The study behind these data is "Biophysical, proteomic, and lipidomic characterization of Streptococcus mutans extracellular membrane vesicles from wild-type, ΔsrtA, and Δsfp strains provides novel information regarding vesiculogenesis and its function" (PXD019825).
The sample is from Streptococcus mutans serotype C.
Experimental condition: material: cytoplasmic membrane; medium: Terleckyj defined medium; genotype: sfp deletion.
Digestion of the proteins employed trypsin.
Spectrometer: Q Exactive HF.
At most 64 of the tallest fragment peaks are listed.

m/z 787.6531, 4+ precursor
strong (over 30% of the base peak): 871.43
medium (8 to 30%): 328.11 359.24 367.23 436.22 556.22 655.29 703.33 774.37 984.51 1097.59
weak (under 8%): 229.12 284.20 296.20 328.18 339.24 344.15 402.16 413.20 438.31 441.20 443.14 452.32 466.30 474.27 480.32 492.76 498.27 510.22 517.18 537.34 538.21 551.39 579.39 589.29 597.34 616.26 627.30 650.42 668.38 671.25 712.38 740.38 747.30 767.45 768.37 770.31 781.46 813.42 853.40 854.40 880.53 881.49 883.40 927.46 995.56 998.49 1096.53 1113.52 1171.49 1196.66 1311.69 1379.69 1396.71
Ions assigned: internal DI = 229.12, b(3) = 284.20, internal PVV = 296.20, internal DPD = 328.11, internal DDI = 344.15, y(3) = 359.24, internal GIPV = 367.23, internal DTNA = 402.16, y(8)^2 = 436.22, internal PDDI = 441.20, internal DPDD = 443.14, a(5) = 452.32, y(4) = 474.27, b(5) = 480.32, y(9)^2 = 492.76, internal PVVAM = 498.27, a(6) = 551.39, internal PDDID = 556.22, b(6) = 579.39, y(5) = 589.29, internal PVVAMV = 597.34, b(7) = 650.42, internal PDDIDV = 655.29, y(6) = 703.33, y(7) = 774.37, b(8) = 781.46, y(8)-NH3 = 854.40, y(8) = 871.43, b(9) = 880.53, y(9) = 984.51, b(10) = 995.56, y(10) = 1097.59, y(11) = 1196.66, y(12) = 1311.69, b(14)-NH3 = 1379.69, b(14) = 1396.71
Peptide call: LGIPVVAMVDTNADPDDIDVIIPANDDAIR (confident)
Calculated mass: 3146.5805 Da; Precursor mass error: +0.9 ppm; Backbone bonds with an ion: 18 of 29; From protein: Small ribosomal subunit protein uS2 (rpsB, Q8DS11); Protein positions: 179-208